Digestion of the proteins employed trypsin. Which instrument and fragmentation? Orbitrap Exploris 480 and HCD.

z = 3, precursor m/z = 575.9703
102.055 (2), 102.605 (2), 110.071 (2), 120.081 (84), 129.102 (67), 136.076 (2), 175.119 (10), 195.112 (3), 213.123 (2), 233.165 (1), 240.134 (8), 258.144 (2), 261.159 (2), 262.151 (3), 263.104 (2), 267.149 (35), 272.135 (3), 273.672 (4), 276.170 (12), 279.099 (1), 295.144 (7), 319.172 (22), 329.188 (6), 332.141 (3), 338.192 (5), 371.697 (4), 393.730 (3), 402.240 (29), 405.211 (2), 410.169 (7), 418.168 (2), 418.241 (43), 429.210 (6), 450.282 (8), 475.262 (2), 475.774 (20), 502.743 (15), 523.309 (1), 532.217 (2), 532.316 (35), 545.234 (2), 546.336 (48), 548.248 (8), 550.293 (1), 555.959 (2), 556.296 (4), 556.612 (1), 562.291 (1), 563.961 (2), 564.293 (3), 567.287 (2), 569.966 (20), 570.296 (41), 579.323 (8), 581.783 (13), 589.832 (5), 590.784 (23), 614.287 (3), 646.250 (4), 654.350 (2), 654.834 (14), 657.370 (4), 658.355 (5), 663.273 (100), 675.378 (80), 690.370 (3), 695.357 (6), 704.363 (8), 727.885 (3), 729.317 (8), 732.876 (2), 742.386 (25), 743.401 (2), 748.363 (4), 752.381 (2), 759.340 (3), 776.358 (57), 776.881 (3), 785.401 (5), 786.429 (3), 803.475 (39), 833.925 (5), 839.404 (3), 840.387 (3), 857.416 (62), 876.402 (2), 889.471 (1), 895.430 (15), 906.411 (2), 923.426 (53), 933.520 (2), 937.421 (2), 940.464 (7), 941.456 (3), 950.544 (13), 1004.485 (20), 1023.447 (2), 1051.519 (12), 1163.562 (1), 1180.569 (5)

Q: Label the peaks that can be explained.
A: 175.119 [y1 +R], 262.151 [y2 +S], 319.172 [y3 +G], 418.241 [y4 +V], 546.336 [y5 +K], 273.672 [y5++], 675.378 [y6 +E], 338.192 [y6++], 803.475 [y7 +K], 402.240 [y7++], 950.544 [y8 +F], 475.774 [y8++], 532.316 [y9++ +I], 589.832 [y10++ +D], 654.350 [y11++ +E], 727.885 [y12++ +F], 785.401 [y13++ +D], 272.135 [b2 +RD], 548.248 [b4 +FE], 663.273 [b5 +D], 332.141 [b5++], 776.358 [b6 +I], 923.426 [b7 +F], 1051.519 [b8 +K], 1180.569 [b9 +E], 590.784 [b9++], 654.834 [b10++ +K], 704.363 [b11++ +V], 732.876 [b12++ +G], 657.370 [y6-H2O], 658.355 [y6-NH3], 329.188 [y6-H2O++], 393.730 [y7-NH3++], 933.520 [y8-NH3], 523.309 [y9-H2O++], 776.881 [y13-NH3++], 646.250 [b5-NH3], 581.783 [b9-H2O++], 695.357 [b11-H2O++], 748.363 [a6], 895.430 [a7], 569.966 [precursor-H2O+++], 570.296 [precursor-NH3+++], 233.165 [int(IF-CO)], 240.134 [int(KE-H2O)], 258.144 [int(KE)], 261.159 [int(IF)], 263.104 [int(DF)], 276.170 [int(FK)], 405.211 [int(FKE)], 102.055 [imm. E], 120.081 [imm. F]

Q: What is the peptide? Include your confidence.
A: RDFEDIFKEKVGSR
How sure: secure
Alternatives: none
Looks chimeric with: FFDYEFRK [z=2] - 295.144 [b2], 410.169 [b3], 450.282 [y3], 579.323 [y4], 742.386 [y5], 857.416 [y6], 1004.485 [y7]